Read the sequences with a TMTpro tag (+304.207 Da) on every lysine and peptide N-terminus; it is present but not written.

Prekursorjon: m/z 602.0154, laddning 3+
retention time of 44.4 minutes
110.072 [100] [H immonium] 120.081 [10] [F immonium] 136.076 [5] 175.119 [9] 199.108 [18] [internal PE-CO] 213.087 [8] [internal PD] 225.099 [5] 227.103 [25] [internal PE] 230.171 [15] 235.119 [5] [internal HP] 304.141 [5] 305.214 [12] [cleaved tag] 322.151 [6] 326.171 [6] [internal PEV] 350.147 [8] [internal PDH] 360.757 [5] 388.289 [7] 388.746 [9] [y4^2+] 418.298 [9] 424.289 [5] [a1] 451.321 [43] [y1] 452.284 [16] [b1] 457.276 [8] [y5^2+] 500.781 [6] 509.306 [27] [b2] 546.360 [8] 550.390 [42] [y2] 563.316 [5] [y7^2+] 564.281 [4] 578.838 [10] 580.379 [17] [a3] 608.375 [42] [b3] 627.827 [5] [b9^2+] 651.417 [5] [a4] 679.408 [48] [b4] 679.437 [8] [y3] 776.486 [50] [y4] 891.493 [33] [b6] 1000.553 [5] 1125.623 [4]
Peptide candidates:
1) FGVAPDHPEVK (confidence 99%)
Chemical formula: C71[13C]14H132N16[15N]4O22 | Calculated mass: 1803.0176 Da | Precursor error: +3.7 ppm | Intensity explained: 84% | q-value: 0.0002 | Protein match: NADPH:adrenodoxin oxidoreductase, mitochondrial (Fdxr, Q61578) | Position in protein: 83-93 | Taxon: Mus musculus | Order not fixed by the main ion series: P5-D6

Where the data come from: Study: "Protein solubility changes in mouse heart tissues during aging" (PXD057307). In terms of species, the sample is from Mus musculus. Recorded for this sample: material: heart tissue; fraction: 40. Proteolytic enzyme: trypsin. Which instrument and fragmentation? Q Exactive HF and HCD.